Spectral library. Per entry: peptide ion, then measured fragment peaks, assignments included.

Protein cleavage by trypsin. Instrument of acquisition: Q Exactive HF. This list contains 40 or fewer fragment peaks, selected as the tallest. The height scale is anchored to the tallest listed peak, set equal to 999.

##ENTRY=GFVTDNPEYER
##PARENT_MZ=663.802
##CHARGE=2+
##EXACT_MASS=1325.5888
#mass/charge	intensity	annotation
120.081	580	imm F
129.066	131
129.103	999
130.049	96
130.086	169
136.076	596	imm Y
147.076	116
147.113	132
155.082	187
156.076	183
158.092	103	y1-17
161.091	112
171.076	104
173.129	134	internal VT-28
175.119	366	y1
177.103	415	a2
183.149	130
185.092	166
187.108	117
201.122	165	internal VT
205.097	205	b2
213.087	116
218.151	92
226.117	112
226.157	130
227.102	196	internal PE
230.077	88	internal DN
238.118	87
240.134	125
244.128	216
302.842	130
304.165	109	b3
382.161	132
467.225	138	y3
645.351	138
693.318	380	y5
807.363	298	y6
872.409	99
922.399	131	y7
1023.437	276	b9
//
Est. probability: 99%

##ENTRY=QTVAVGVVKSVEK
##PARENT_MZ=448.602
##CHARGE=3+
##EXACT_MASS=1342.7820
#mass/charge	intensity	annotation
120.081	463
129.102	999	y1-18
130.086	207	y1-17
136.076	143
140.071	264
143.118	326
147.113	187	y1
149.023	98
157.097	109
159.113	101
169.134	109
171.113	220
173.129	148
175.119	114
184.109	107
185.092	168
191.117	275
199.108	123
201.124	97
212.103	119	b2-18
218.329	100
219.113	179
228.170	117
255.146	92
258.145	113	y2-18
276.155	108	y2
294.145	120
311.171	89	b3-18
361.028	99
362.026	234
382.209	230	b4-18
444.245	99	y4-18
462.253	267	y4
538.298	261	b6-18
571.356	176
590.349	271	y5
637.371	104	b7-18
689.413	214	y6
700.397	120
845.508	272	y8
//
Est. probability: 99%